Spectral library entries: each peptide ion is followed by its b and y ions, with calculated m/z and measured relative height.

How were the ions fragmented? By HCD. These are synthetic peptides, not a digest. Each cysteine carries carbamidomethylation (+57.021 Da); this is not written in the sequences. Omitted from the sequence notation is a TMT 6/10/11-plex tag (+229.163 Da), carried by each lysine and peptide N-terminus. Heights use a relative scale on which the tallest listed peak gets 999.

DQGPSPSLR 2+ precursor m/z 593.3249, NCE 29
m/z:175.119, height:819, assignment:y1
m/z:280.164, height:40, assignment:y5(2+)
m/z:288.203, height:70, assignment:y2
m/z:345.197, height:999, assignment:b1
m/z:375.235, height:10, assignment:y3
m/z:472.288, height:110, assignment:y4
m/z:473.256, height:240, assignment:b2
m/z:530.277, height:200, assignment:b3
m/z:627.330, height:20, assignment:b4
m/z:656.373, height:90, assignment:y6
m/z:713.394, height:140, assignment:y7
m/z:714.362, height:300, assignment:b5
m/z:841.453, height:280, assignment:y8
m/z:898.447, height:130, assignment:b7
m/z:1011.531, height:160, assignment:b8

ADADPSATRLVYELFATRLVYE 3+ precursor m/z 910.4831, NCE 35
m/z:301.207, height:50, assignment:b1
m/z:311.124, height:50, assignment:y2
m/z:416.234, height:140, assignment:b2
m/z:487.271, height:30, assignment:b3
m/z:557.788, height:40, assignment:b9(2+)
m/z:602.298, height:999, assignment:b4
m/z:614.330, height:10, assignment:b10(2+)
m/z:663.864, height:20, assignment:b11(2+)
m/z:679.377, height:10, assignment:y5
m/z:745.396, height:20, assignment:b12(2+)
m/z:780.425, height:20, assignment:y6
m/z:786.383, height:30, assignment:b6
m/z:809.917, height:80, assignment:b13(2+)
m/z:851.462, height:40, assignment:y7
m/z:857.420, height:30, assignment:b7
m/z:866.459, height:70, assignment:b14(2+)
m/z:886.491, height:10, assignment:y14(2+)
m/z:939.994, height:40, assignment:b15(2+)
m/z:975.512, height:30, assignment:b16(2+)
m/z:998.531, height:40, assignment:y8
m/z:1026.036, height:20, assignment:b17(2+)
m/z:1064.575, height:959, assignment:y18(2+)
m/z:1111.615, height:40, assignment:y9
m/z:1157.608, height:40, assignment:y20(2+)
m/z:1240.657, height:20, assignment:y10
m/z:1403.721, height:20, assignment:y11

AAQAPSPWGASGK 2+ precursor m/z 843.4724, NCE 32
m/z:301.207, height:300, assignment:b1
m/z:372.244, height:340, assignment:b2
m/z:376.276, height:110, assignment:y1
m/z:433.297, height:180, assignment:y2
m/z:466.264, height:100, assignment:y7(2+)
m/z:500.303, height:919, assignment:b3
m/z:509.780, height:20, assignment:y8(2+)
m/z:520.329, height:270, assignment:y3
m/z:558.306, height:60, assignment:y9(2+)
m/z:571.340, height:999, assignment:b4
m/z:591.366, height:120, assignment:y4
m/z:593.825, height:40, assignment:y10(2+)
m/z:648.388, height:340, assignment:y5
m/z:668.393, height:50, assignment:b5
m/z:755.425, height:280, assignment:b6
m/z:834.467, height:220, assignment:y6
m/z:931.520, height:539, assignment:y7
m/z:1018.552, height:120, assignment:y8
m/z:1038.557, height:70, assignment:b8
m/z:1095.578, height:50, assignment:b9
m/z:1115.605, height:909, assignment:y9
m/z:1166.616, height:70, assignment:b10
m/z:1186.642, height:260, assignment:y10
m/z:1253.648, height:40, assignment:b11
m/z:1310.669, height:20, assignment:b12
m/z:1314.700, height:70, assignment:y11
m/z:1385.737, height:100, assignment:y12

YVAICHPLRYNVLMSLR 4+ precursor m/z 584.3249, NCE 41
m/z:175.119, height:350, assignment:y1
m/z:375.235, height:110, assignment:y3
m/z:393.234, height:320, assignment:b1
m/z:492.302, height:470, assignment:b2
m/z:506.276, height:200, assignment:y4
m/z:563.339, height:999, assignment:b3
m/z:576.321, height:50, assignment:y9(2+)
m/z:619.360, height:190, assignment:y5
m/z:676.423, height:430, assignment:b4
m/z:681.390, height:759, assignment:y11(2+)
m/z:718.428, height:50, assignment:y6
m/z:749.919, height:120, assignment:y12(2+)
m/z:808.932, height:160, assignment:b11(2+)
m/z:829.935, height:120, assignment:y13(2+)
m/z:832.471, height:60, assignment:y7
m/z:836.454, height:200, assignment:b5
m/z:995.534, height:190, assignment:y8

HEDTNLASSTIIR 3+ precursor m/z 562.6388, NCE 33
m/z:175.119, height:90, assignment:y1
m/z:248.639, height:20, assignment:b2(2+)
m/z:288.203, height:40, assignment:y2
m/z:306.153, height:190, assignment:b3(2+)
m/z:356.677, height:180, assignment:b4(2+)
m/z:367.229, height:60, assignment:b1
m/z:401.287, height:60, assignment:y3
m/z:413.698, height:999, assignment:b5(2+)
m/z:470.240, height:360, assignment:b6(2+)
m/z:496.272, height:50, assignment:b2
m/z:502.335, height:100, assignment:y4
m/z:505.759, height:40, assignment:b7(2+)
m/z:549.275, height:20, assignment:b8(2+)
m/z:589.367, height:230, assignment:y5
m/z:611.299, height:120, assignment:b3
m/z:676.399, height:819, assignment:y6
m/z:712.346, height:80, assignment:b4
m/z:747.436, height:659, assignment:y7
m/z:826.389, height:380, assignment:b5
m/z:860.520, height:90, assignment:y8
m/z:939.473, height:40, assignment:b6
m/z:974.563, height:20, assignment:y9
m/z:1010.510, height:10, assignment:b7

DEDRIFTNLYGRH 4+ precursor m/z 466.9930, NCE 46
m/z:156.077, height:549, assignment:y1
m/z:266.635, height:30, assignment:y4(2+)
m/z:312.178, height:30, assignment:y2
m/z:345.197, height:240, assignment:b1
m/z:369.199, height:589, assignment:y3
m/z:373.188, height:999, assignment:b4(2+)
m/z:429.730, height:180, assignment:b5(2+)
m/z:474.240, height:140, assignment:b2
m/z:503.264, height:190, assignment:b6(2+)
m/z:532.263, height:370, assignment:y4
m/z:553.788, height:90, assignment:b7(2+)
m/z:589.267, height:290, assignment:b3
m/z:610.809, height:270, assignment:b8(2+)
m/z:645.347, height:40, assignment:y5

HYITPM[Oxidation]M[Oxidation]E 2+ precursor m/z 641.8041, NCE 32
m/z:295.096, height:340, assignment:y2
m/z:367.229, height:160, assignment:b1
m/z:372.716, height:60, assignment:b4(2+)
m/z:421.242, height:50, assignment:b5(2+)
m/z:442.131, height:100, assignment:y3
m/z:494.760, height:250, assignment:b6(2+)
m/z:530.292, height:280, assignment:b2
m/z:539.184, height:659, assignment:y4
m/z:568.278, height:60, assignment:b7(2+)
m/z:640.232, height:120, assignment:y5
m/z:643.377, height:460, assignment:b3
m/z:744.424, height:999, assignment:b4
m/z:841.477, height:10, assignment:b5
m/z:988.512, height:130, assignment:b6

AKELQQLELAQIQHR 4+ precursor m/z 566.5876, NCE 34
m/z:175.119, height:150, assignment:y1
m/z:277.164, height:10, assignment:y4(2+)
m/z:301.207, height:10, assignment:b1
m/z:312.178, height:90, assignment:y2
m/z:329.736, height:40, assignment:b2(2+)
m/z:332.186, height:40, assignment:y8(3+)
m/z:376.712, height:40, assignment:y6(2+)
m/z:394.258, height:330, assignment:b3(2+)
m/z:433.254, height:20, assignment:y7(2+)
m/z:440.236, height:170, assignment:y3
m/z:450.800, height:490, assignment:b4(2+)
m/z:514.829, height:779, assignment:b5(2+)
m/z:553.320, height:230, assignment:y4
m/z:554.317, height:70, assignment:y9(2+)
m/z:578.858, height:999, assignment:b6(2+)
m/z:635.400, height:350, assignment:b7(2+)
m/z:681.379, height:270, assignment:y5
m/z:682.376, height:100, assignment:y11(2+)
m/z:699.922, height:689, assignment:b8(2+)
m/z:752.416, height:350, assignment:y6
m/z:756.464, height:120, assignment:b9(2+)
m/z:787.508, height:20, assignment:b3
m/z:791.982, height:50, assignment:b10(2+)
m/z:856.011, height:20, assignment:b11(2+)
m/z:865.500, height:220, assignment:y7
m/z:900.592, height:20, assignment:b4
m/z:994.543, height:150, assignment:y8
m/z:1028.651, height:40, assignment:b5
m/z:1107.627, height:30, assignment:y9
m/z:1156.709, height:10, assignment:b6

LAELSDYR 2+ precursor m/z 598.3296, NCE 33
m/z:175.119, height:90, assignment:y1
m/z:338.182, height:999, assignment:y2
m/z:343.254, height:80, assignment:b1
m/z:414.291, height:50, assignment:b2
m/z:543.334, height:120, assignment:b3
m/z:653.325, height:30, assignment:y5
m/z:656.418, height:60, assignment:b4
m/z:743.450, height:30, assignment:b5
m/z:782.368, height:10, assignment:y6
m/z:853.405, height:40, assignment:y7
m/z:858.477, height:430, assignment:b6
m/z:1021.540, height:10, assignment:b7

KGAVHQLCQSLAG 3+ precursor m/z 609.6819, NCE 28
m/z:147.076, height:266, assignment:y2
m/z:260.160, height:67, assignment:y3
m/z:407.781, height:67, assignment:b4(2+)
m/z:476.311, height:533, assignment:b5(2+)
m/z:540.340, height:799, assignment:b6(2+)
m/z:596.882, height:999, assignment:b7(2+)
m/z:676.897, height:466, assignment:b8(2+)
m/z:740.927, height:333, assignment:b9(2+)
m/z:784.443, height:400, assignment:b10(2+)
m/z:840.985, height:67, assignment:b11(2+)

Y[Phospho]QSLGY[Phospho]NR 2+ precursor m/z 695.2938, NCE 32
m/z:175.119, height:999, assignment:y1
m/z:289.162, height:330, assignment:y2
m/z:295.110, height:70, assignment:y4(2+)
m/z:473.200, height:480, assignment:b1
m/z:532.192, height:140, assignment:y3
m/z:589.213, height:619, assignment:y4
m/z:601.258, height:400, assignment:b2
m/z:688.290, height:260, assignment:b3
m/z:702.297, height:280, assignment:y5
m/z:789.329, height:420, assignment:y6
m/z:801.375, height:529, assignment:b4
m/z:858.396, height:440, assignment:b5
m/z:917.388, height:60, assignment:y7
m/z:1101.426, height:300, assignment:b6
m/z:1215.469, height:390, assignment:b7

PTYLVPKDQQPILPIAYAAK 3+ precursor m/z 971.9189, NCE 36
m/z:376.276, height:503, assignment:y1
m/z:428.271, height:81, assignment:b2
m/z:447.313, height:200, assignment:y2
m/z:518.350, height:185, assignment:y3
m/z:591.334, height:207, assignment:b3
m/z:629.402, height:59, assignment:b7(2+)
m/z:681.413, height:207, assignment:y4
m/z:686.916, height:488, assignment:b8(2+)
m/z:704.418, height:348, assignment:b4
m/z:750.945, height:185, assignment:b9(2+)
m/z:752.450, height:222, assignment:y5
m/z:803.486, height:459, assignment:b5
m/z:814.974, height:681, assignment:b10(2+)
m/z:863.501, height:192, assignment:b11(2+)
m/z:865.534, height:67, assignment:y6
m/z:920.043, height:422, assignment:b12(2+)
m/z:962.587, height:999, assignment:y7
m/z:976.585, height:377, assignment:b13(2+)
m/z:1056.135, height:296, assignment:y15(2+)
m/z:1075.671, height:207, assignment:y8
m/z:1081.653, height:59, assignment:b15(2+)
m/z:1105.669, height:52, assignment:y16(2+)
m/z:1188.755, height:37, assignment:y9
m/z:1243.743, height:44, assignment:y18(2+)
m/z:1285.808, height:252, assignment:y10
m/z:1541.925, height:37, assignment:y12

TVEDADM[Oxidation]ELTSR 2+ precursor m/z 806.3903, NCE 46
m/z:175.119, height:889, assignment:y1
m/z:262.151, height:360, assignment:y2
m/z:331.218, height:869, assignment:b1
m/z:363.199, height:140, assignment:y3
m/z:430.286, height:410, assignment:b2
m/z:476.283, height:360, assignment:y4
m/z:559.329, height:390, assignment:b3
m/z:605.325, height:150, assignment:y5
m/z:674.356, height:999, assignment:b4
m/z:745.393, height:220, assignment:b5
m/z:860.420, height:809, assignment:b6

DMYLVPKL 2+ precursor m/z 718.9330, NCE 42
m/z:345.197, height:559, assignment:b1
m/z:476.238, height:410, assignment:b2
m/z:489.360, height:90, assignment:y2
m/z:586.413, height:999, assignment:y3
m/z:639.301, height:779, assignment:b3
m/z:653.386, height:20, assignment:b7(2+)
m/z:685.481, height:150, assignment:y4
m/z:752.385, height:689, assignment:b4
m/z:798.565, height:30, assignment:y5
m/z:851.453, height:260, assignment:b5
m/z:961.628, height:20, assignment:y6
m/z:1092.669, height:10, assignment:y7